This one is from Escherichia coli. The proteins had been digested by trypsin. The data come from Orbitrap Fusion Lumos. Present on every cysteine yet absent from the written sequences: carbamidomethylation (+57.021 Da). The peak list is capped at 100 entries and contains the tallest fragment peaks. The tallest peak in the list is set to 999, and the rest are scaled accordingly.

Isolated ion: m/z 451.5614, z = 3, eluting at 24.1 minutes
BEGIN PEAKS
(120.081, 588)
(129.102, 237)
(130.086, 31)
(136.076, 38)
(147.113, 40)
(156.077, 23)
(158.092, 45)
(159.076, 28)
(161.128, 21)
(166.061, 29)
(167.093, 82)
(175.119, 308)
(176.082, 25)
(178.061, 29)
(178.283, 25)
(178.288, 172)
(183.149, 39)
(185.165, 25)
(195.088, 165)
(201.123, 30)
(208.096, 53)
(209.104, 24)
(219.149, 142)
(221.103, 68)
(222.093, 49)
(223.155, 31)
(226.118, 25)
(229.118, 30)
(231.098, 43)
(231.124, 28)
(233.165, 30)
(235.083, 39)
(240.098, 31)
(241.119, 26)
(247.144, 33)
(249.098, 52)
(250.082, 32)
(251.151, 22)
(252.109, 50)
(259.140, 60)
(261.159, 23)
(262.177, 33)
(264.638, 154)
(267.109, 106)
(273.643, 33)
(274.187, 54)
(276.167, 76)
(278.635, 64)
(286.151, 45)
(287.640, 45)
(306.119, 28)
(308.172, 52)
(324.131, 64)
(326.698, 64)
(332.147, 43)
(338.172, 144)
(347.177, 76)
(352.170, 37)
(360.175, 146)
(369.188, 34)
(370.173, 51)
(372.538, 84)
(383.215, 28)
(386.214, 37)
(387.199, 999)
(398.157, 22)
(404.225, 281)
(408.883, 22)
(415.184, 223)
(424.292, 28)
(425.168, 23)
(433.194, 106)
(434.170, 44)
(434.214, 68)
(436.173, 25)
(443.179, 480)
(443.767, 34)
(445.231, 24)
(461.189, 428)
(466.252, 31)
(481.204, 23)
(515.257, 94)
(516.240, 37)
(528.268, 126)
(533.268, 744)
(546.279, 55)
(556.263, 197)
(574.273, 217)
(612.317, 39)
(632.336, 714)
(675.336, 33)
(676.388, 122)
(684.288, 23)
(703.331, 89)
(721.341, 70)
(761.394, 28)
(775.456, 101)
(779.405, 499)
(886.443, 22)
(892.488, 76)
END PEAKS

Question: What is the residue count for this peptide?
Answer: Its length is 11 residues.

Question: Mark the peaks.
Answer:
m/z 120.081: imm. F
m/z 158.092: y1-NH3
m/z 167.093: int(HG-CO)
m/z 175.119: y1
m/z 195.088: int(HG)
m/z 201.123: int(VE-CO)
m/z 219.149: int(FV-CO)
m/z 222.093: b4-H2O++
m/z 223.155: int(HI-CO)
m/z 229.118: int(VE)
m/z 231.098: b4++
m/z 233.165: int(IF-CO)
m/z 247.144: int(FV)
m/z 249.098: b2-H2O
m/z 251.151: int(HI)
m/z 259.140: y2-NH3
m/z 261.159: int(IF)
m/z 267.109: b2
m/z 276.167: y2
m/z 278.635: b5-H2O++
m/z 287.640: b5++
m/z 306.119: b3-H2O
m/z 308.172: int(GHI)
m/z 324.131: b3
m/z 332.147: int(HGH)
m/z 352.170: b6-H2O++
m/z 386.214: y3-H2O
m/z 387.199: y3-NH3
m/z 404.225: y3
m/z 433.194: a4
m/z 443.179: b4-H2O
m/z 445.231: int(HGHI)
m/z 461.189: b4
m/z 515.257: y4-H2O
m/z 516.240: y4-NH3
m/z 533.268: y4
m/z 546.279: a5
m/z 556.263: b5-H2O
m/z 574.273: b5
m/z 612.317: y10++
m/z 632.336: y5
m/z 703.331: b6-H2O
m/z 721.341: b6
m/z 761.394: y6-H2O
m/z 779.405: y6
m/z 892.488: y7

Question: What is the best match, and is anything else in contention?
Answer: EHGHIFVEQTR, 99%

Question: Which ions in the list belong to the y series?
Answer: y1, y2, y3, y4, y5, y6, y7 and y10.

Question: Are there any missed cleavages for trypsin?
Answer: Zero missed sites.